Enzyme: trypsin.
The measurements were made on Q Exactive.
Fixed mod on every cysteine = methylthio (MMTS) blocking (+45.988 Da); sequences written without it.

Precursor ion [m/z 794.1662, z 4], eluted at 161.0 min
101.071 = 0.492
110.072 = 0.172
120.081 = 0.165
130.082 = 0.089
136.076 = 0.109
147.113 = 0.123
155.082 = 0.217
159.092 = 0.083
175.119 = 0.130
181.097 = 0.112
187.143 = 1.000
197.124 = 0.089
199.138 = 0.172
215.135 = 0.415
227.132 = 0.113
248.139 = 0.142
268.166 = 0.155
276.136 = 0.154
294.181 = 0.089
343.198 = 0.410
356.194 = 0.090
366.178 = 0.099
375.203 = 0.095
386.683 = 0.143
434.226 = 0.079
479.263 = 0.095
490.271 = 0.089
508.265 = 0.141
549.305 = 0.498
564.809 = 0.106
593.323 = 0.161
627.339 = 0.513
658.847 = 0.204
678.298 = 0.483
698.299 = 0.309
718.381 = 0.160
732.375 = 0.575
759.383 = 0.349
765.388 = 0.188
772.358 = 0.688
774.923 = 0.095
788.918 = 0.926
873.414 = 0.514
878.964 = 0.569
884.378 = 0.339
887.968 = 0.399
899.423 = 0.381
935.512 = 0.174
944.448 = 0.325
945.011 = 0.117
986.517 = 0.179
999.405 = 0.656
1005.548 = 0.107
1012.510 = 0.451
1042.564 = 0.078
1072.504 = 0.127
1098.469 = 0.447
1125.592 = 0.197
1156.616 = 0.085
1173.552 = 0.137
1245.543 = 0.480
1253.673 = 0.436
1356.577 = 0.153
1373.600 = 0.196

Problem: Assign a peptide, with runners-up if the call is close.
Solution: GRPEPLDLHLGMFLPTLLTQATPEQQDR
Certainty: 0.99

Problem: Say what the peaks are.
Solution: 101.07 is immonium Q, 110.07 is immonium H, 120.08 is immonium F, 175.12 is y1, 366.18 is int(DLH), 386.68 is y6^2, 479.26 is int(LDLH), 508.27 is b9^2, 564.81 is b10^2, 593.32 is b11^2, 658.85 is b12^2, 732.38 is b13^2, 765.39 is b7, 772.36 is y6, 788.92 is b14^2, 873.41 is y7, 878.96 is b16-H2O^2, 887.97 is b16^2, 935.51 is b17-H2O^2, 944.45 is y8, 1042.56 is b19-H2O^2, 1072.50 is y9, 1173.55 is y10
Probably mixed in: TIQFVDWCPTGFK, 2+, precursor 794.37. Ions: 147.11 is y1, 294.18 is y2, 343.20 is b3, 549.31 is y5, 698.30 is y6, 884.38 is y7, 999.41 is y8, 1098.47 is y9, 1245.54 is y10, 1373.60 is y11